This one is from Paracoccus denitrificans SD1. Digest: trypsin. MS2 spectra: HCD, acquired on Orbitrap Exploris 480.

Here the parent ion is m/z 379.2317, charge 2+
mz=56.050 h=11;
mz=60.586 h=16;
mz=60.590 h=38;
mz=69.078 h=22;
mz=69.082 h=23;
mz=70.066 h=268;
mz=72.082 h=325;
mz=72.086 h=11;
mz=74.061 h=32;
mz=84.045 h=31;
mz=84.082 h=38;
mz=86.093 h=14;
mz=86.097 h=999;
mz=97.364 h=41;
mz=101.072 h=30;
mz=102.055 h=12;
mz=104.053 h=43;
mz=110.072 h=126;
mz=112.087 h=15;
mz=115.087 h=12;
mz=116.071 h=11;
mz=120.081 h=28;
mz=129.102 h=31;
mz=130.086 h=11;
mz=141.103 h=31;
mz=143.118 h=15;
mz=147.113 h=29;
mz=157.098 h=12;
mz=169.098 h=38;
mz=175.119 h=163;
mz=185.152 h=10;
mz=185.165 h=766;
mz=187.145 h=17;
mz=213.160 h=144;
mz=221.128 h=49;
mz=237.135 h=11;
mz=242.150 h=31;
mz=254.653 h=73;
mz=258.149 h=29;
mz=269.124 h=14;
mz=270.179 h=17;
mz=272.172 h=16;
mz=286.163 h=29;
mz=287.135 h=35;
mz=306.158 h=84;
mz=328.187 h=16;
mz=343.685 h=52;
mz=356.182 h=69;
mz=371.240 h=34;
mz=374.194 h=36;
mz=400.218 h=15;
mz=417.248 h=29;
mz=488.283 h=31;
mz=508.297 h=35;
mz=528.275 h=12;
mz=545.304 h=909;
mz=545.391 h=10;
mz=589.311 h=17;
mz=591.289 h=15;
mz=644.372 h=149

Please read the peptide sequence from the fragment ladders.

The precursor, m/z 379.2317 with charge state 2+, has neutral mass 756.449 Da.

The y ladder begins at 19.018 (water plus a proton) and is read from the C-terminus:
y1 175.119: +156.101 = R
y3 417.248: +242.129 = a gap, perhaps E + L/I, or K + N
y4 488.283: +71.035 = A
y5 545.304: +57.021 = G
y6 644.372: +99.068 = V
Remainder from the last y ion to MH+: 113.08 = L/I

Reading from the N-terminal end, the b series starts at a proton (1.007):
b2 213.160: +212.153 = a gap, perhaps L/I + V
b3 270.179: +57.019 = G

The steps fix LVGA[gap 242.129]R, where a mass stands for residues that they leave open. I and L are not distinguished.

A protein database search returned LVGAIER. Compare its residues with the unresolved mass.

242.129: IE, 242.127 by calculation
Its calculated mass is 756.449 Da, and the precursor gives 756.449.

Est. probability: 99%
Peak annotations:
mz,ion
72.082,V immonium
84.045,E-H2O immonium
86.097,L/I immonium
102.055,E immonium
112.087,R-NH3 immonium
129.102,internal VG-CO
157.098,internal VG
175.119,y1
185.165,a2
213.160,b2
242.150,internal GAI
270.179,b3
287.135,y2-NH3
400.218,y3-NH3
417.248,y3
488.283,y4
528.275,y5-NH3
545.304,y5
644.372,y6